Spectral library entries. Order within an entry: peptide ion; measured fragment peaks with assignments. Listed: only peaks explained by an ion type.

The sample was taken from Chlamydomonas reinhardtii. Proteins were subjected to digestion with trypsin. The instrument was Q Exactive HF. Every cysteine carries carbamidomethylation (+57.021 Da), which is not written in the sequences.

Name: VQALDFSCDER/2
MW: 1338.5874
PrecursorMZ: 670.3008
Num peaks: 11
120.081 3 immonium F
158.092 2 y1-NH3+
175.119 10 y1+
228.134 8 b2+
299.171 7 b3+
304.161 9 y2+
313.188 2 int(QAL)
666.256 8 y5+
813.325 17 y6+
928.343 23 y7+
1112.472 100 y9+
Confidence: 99%